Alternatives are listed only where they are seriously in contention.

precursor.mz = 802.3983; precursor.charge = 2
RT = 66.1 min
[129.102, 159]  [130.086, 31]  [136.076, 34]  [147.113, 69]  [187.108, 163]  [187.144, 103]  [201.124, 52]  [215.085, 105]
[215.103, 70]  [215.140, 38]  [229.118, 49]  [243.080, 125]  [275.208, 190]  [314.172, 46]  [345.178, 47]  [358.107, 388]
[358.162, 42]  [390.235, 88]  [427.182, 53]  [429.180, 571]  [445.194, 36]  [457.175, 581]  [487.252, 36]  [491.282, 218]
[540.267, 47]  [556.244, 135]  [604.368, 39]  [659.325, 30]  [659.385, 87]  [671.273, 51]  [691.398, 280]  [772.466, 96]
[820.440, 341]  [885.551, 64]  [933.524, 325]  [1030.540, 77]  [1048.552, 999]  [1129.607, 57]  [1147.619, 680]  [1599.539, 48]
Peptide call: C[Pyro-carbamidomethyl]VDVVDIESITDKK
Match probability: 75%
Alternative assignments: other 25%
Measured neutral mass: 1602.782 Da
Identified fragments:
[129.102, 159](y(1)-18)  [130.086, 31](y(1)-17)  [136.076, 34](?)  [147.113, 69](y(1))  [187.108, 163](internal-VD-28)  [187.144, 103](internal-IT-28)  [201.124, 52](internal-SI)  [215.085, 105](a(2))
[215.103, 70](internal-VD)  [215.140, 38](internal-IT)  [229.118, 49](internal-DI)  [243.080, 125](b(2))  [275.208, 190](y(2))  [314.172, 46](internal-VDV)  [345.178, 47](internal-TDK)  [358.107, 388](b(3))
[358.162, 42](internal-DIE)  [390.235, 88](y(3))  [427.182, 53](?)  [429.180, 571](a(4))  [445.194, 36](internal-DIES)  [457.175, 581](b(4))  [487.252, 36](?)  [491.282, 218](y(4))
[540.267, 47](?)  [556.244, 135](b(5))  [604.368, 39](y(5))  [659.325, 30](?)  [659.385, 87](?)  [671.273, 51](b(6))  [691.398, 280](y(6))  [772.466, 96](?)
[820.440, 341](y(7))  [885.551, 64](?)  [933.524, 325](y(8))  [1030.540, 77](y(9)-18)  [1048.552, 999](y(9))  [1129.607, 57](y(10)-18)  [1147.619, 680](y(10))  [1599.539, 48](?)

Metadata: The sample analysed here came from Schistosoma mansoni. Recorded for this sample: material: esophageal fragment; time: adult, 45 days after mouse infection. The enzyme used for digestion was trypsin.